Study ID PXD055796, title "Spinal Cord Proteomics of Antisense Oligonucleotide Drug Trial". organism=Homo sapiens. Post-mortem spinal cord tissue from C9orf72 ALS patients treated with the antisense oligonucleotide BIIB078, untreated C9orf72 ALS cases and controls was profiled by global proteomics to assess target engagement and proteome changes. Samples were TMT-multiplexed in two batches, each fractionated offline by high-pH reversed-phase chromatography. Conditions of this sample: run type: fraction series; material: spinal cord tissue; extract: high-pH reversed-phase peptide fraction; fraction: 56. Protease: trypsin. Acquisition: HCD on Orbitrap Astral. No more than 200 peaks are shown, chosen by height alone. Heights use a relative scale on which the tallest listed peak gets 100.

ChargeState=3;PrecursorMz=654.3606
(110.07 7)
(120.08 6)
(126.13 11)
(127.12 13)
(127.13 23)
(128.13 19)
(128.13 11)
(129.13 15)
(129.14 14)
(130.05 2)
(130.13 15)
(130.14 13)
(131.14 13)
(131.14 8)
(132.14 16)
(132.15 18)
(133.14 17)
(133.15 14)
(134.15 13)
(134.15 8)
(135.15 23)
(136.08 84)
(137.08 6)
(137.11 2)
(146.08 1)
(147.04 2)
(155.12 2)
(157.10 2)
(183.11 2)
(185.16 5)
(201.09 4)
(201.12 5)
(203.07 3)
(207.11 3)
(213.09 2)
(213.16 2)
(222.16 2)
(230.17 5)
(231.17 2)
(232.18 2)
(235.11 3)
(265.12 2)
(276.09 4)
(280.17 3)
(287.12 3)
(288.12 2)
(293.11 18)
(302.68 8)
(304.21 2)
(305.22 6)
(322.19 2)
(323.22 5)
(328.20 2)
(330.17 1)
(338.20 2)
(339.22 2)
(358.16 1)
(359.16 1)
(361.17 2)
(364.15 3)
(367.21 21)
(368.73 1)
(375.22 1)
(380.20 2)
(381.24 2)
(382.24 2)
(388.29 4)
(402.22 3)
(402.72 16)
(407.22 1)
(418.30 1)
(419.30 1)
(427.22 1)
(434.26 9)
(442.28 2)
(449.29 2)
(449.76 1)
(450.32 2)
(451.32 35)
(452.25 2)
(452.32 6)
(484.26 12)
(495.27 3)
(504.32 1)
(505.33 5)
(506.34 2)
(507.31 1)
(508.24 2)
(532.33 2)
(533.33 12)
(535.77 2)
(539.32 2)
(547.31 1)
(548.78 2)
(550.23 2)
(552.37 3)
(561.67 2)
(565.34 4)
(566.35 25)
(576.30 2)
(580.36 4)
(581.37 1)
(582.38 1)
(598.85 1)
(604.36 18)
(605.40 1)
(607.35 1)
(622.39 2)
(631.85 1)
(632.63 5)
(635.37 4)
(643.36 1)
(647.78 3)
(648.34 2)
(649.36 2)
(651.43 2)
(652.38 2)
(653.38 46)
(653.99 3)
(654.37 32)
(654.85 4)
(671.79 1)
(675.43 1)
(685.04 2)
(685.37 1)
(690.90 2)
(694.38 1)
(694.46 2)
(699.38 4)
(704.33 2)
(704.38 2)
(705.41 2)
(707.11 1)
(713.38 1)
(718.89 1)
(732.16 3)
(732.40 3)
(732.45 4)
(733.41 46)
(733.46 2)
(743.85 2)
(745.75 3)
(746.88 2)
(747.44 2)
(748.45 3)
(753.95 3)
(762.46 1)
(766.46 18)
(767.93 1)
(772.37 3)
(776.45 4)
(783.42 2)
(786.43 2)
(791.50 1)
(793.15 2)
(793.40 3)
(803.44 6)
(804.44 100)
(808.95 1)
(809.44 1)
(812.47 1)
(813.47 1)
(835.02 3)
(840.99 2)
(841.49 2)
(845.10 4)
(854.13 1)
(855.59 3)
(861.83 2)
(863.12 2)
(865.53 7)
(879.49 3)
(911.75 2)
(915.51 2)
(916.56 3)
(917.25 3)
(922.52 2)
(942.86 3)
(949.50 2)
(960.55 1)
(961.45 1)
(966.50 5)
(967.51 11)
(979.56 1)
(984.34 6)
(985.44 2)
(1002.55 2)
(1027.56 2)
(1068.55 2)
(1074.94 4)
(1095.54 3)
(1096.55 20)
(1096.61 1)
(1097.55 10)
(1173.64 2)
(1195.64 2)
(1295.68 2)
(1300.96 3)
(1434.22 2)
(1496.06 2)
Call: [+304.2071]-EVAEAYEVLSDK[+304.2071]
Conf.: 99%
PTMs: a TMTpro tag on the N-terminus and a TMTpro tag on K12; Chemical formula: C75[13C]14H143N15[15N]4O29; Protein's organism: Homo sapiens; Neutral mass: 1960.060 Da; Residues whose order the peaks leave open: L9-S10
Identified fragments: reporter 126.13; reporter 127.12; reporter 127.13; reporter 128.13; reporter 128.13; reporter 129.13; reporter 129.14; reporter 130.13; reporter 130.14; reporter 131.14; reporter 131.14; reporter 132.14; reporter 132.15; reporter 133.14; reporter 133.15; reporter 134.15; reporter 134.15; reporter 135.15; Imm-Y 136.08; Imm-Y 13C 137.08; internal LS-H2O 183.11; internal VL-CO 185.16; internal AE 201.09; internal LS 201.12; internal SD 203.07; internal AY-CO 207.11; internal VL 213.16; internal AY 235.11; internal YE-CO 265.12; internal YE 293.11; whole tag 305.22; internal EAY 364.15; b1 434.26; y1 451.32; y1 13C 452.32; a2 505.33; b2 533.33; y2 566.35; b3 604.36; y3-H2O 635.37; a4 705.41; b4 733.41; y4-H2O 748.45; y4 766.46; a5 776.45; b5-H2O 786.43; b5 804.44; y5 865.53; b6-H2O 949.50; b6 967.51; a7 1068.55; b7 1096.55; b7 13C 1097.55